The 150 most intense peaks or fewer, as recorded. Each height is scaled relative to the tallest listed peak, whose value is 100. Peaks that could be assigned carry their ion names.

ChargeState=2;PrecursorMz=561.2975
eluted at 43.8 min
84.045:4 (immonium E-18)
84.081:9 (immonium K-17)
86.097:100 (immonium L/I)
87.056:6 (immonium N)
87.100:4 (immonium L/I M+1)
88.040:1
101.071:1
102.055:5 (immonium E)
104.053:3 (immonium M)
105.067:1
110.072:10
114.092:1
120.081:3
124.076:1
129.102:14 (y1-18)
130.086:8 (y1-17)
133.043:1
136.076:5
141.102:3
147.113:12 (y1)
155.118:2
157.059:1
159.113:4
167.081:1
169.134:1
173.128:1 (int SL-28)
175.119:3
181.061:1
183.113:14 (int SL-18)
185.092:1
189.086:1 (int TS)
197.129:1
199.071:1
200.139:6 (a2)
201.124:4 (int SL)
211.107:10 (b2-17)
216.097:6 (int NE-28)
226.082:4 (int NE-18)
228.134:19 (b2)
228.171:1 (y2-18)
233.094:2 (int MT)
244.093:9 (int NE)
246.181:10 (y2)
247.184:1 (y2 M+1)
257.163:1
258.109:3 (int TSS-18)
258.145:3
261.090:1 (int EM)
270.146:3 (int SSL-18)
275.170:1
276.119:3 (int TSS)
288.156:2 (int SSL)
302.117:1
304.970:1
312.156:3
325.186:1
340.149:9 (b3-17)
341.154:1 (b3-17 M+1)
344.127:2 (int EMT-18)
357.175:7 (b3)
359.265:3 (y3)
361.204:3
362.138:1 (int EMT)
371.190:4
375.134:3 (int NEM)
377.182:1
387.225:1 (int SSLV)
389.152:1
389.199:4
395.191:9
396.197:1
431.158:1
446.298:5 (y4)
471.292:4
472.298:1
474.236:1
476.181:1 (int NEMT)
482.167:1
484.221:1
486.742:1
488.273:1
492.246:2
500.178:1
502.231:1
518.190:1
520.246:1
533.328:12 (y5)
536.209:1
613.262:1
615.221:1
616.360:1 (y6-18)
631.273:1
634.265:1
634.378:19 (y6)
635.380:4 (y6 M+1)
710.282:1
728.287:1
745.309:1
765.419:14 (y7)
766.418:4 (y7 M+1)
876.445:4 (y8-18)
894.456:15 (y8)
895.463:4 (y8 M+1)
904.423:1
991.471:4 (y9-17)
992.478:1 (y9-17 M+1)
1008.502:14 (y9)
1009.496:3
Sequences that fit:
- INEMTSSLVK: 0.99
Molecular formula: C47H84N12O17S
Calculated monoisotopic mass: 1120.5798 Da
Mass error: +0.6 ppm
Bond coverage: 9 of 9
Observed mass: 1120.580 Da
Order not fixed by the main ion series: none

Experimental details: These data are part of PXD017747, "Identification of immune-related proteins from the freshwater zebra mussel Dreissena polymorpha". Species: Dreissena polymorpha. The proteins were cleaved with trypsin. The experiment used Q Exactive HF as its mass spectrometer.